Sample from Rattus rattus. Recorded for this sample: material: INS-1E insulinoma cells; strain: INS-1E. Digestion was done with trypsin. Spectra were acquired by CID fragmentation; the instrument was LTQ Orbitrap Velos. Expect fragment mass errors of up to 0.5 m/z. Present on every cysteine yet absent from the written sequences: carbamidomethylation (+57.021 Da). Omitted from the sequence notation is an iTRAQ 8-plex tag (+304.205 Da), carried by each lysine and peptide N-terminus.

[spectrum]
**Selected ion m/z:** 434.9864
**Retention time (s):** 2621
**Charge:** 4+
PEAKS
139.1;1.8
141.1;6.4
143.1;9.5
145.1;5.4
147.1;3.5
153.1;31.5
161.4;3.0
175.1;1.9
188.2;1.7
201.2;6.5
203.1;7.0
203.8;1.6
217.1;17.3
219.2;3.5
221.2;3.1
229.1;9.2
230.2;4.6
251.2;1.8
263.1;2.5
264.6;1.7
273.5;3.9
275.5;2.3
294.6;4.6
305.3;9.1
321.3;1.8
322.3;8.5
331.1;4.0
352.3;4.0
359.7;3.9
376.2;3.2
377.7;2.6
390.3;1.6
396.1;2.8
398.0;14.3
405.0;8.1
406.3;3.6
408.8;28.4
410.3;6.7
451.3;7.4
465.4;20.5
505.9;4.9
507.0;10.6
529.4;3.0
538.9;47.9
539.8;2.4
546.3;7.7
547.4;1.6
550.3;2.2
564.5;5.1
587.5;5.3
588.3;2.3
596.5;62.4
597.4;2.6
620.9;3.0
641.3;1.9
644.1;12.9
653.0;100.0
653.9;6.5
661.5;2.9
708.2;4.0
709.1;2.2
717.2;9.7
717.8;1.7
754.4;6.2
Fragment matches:
- b1(2+), 217.1
- y2, 331.1
- y5(2+), 352.3
- y9(3+), 398.0
- b4(2+) or a1, 405.0
- y6(2+), 408.8
- y7(2+), 465.4
- b2-NH3, 529.4
- y8(2+), 538.9
- b2, 546.3
- b2 isotope, 547.4
- y9(2+), 596.5
- y10-H2O(2+), 644.1
- y10(2+), 653.0
- b3, 661.5
Candidates: {"QLDM(ox)ILDEQRR": 0.99}
Mods: oxidation on M4 | Calculated monoisotopic mass: 1735.9194 Da | Mass error: -1.7 ppm | Matched intensity: 58% | Backbone bonds with an ion: 7 of 10 | Protein match: Protein ERGIC-53 (Lman1, Q62902) | Residues whose order the peaks leave open: D7-Q9